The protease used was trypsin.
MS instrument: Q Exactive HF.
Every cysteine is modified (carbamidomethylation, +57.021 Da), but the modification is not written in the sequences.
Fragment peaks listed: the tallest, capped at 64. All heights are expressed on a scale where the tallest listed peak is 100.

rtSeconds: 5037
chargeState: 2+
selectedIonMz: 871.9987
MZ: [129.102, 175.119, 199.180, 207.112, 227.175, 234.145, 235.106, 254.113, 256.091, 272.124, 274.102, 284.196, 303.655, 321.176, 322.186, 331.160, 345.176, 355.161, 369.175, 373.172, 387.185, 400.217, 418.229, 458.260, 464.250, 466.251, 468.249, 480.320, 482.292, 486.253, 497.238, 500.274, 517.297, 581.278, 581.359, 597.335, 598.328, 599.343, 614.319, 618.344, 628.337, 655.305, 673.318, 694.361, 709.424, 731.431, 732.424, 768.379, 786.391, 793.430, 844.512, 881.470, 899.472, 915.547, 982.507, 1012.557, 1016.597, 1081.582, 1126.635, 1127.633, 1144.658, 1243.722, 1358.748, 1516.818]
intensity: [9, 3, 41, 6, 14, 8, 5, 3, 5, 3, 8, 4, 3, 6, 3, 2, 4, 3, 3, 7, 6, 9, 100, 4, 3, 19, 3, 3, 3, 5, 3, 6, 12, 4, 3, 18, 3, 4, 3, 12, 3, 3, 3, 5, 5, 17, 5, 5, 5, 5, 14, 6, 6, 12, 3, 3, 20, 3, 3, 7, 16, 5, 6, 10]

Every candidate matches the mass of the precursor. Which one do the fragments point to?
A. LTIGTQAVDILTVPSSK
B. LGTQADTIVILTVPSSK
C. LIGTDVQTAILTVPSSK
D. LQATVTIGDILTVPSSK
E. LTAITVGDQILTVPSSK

It's C: LIGTDVQTAILTVPSSK. Matched fragment ions of the b and y series: 10 for A, 10 for B, 18 for C, 9 for D and 9 for E.

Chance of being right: 99%
Assignments: {"y4": 418.23, "a2": 199.18, "y10": 1016.60, "y7": 731.43, "y11": 1144.66, "b2": 227.18, "y8": 844.51, "y6": 618.34, "y9": 915.55, "y5": 517.30, "y15": 1516.82, "y4-H2O": 400.22, "y1-H2O": 129.10, "GTD internal": 274.10, "y2": 234.15, "GTDV internal": 373.17, "y11-NH3": 1127.63, "b5": 500.27, "y3": 321.18, "b9-H2O": 881.47, "y13": 1358.75, "IGTD internal": 387.19, "y12": 1243.72, "GTD-H2O internal": 256.09, "b3": 284.20, "b6": 599.34, "b10": 1012.56, "y11-H2O": 1126.64, "PSS-H2O internal": 254.11, "PSS internal": 272.12}
Another precursor seems to contribute: ALHDNFSIKEGLM[Oxidation]TTIHAYTGDQMVLDGPHR, 4+, precursor 871.68. Ions: y1 175.12, b3 322.19, y4 466.25, y5 581.28, y6 694.36, y7 793.43